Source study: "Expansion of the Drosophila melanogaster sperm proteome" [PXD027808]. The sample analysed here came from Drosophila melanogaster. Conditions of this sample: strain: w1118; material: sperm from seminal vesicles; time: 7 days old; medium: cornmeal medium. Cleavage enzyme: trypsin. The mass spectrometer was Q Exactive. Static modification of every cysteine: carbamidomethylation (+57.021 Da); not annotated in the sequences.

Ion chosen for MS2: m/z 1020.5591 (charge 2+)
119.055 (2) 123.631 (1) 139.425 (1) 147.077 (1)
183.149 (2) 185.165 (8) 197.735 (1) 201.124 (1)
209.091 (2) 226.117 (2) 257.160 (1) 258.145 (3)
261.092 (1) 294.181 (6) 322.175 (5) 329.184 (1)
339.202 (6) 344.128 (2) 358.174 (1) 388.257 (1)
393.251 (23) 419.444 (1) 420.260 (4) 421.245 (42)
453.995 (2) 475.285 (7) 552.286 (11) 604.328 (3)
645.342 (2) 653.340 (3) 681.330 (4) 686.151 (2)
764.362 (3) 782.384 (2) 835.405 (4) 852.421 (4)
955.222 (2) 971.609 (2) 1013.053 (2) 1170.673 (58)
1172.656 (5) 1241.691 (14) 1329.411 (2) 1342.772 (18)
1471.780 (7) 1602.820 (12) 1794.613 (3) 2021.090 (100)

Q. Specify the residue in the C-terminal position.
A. Lysine, K.

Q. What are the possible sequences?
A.
1. QPLVMETAPVSGLLESLQK (0.99)

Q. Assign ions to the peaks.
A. y3 +LQK = 388.257; y4 +S = 475.285; y5 +E = 604.328; y11 = 1170.673; y12 +A = 1241.691; y13 +T = 1342.772; y14 +E = 1471.780; y15 +M = 1602.820; b2 +QP = 226.117; b3 +L = 339.202; y2-H2O = 257.160; y2-NH3 = 258.145; b2-NH3 = 209.091; b3-NH3 = 322.175; b4-H2O = 420.260; b4-NH3 = 421.245; b5-NH3 = 552.286; b6-NH3 = 681.330; b7-NH3 = 782.384; b8-H2O = 852.421; internal SL = 201.124; internal ME = 261.092

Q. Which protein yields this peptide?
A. Dynein heavy chain at 62B (Dhc62B, Q7KVA7), residues 971 to 989.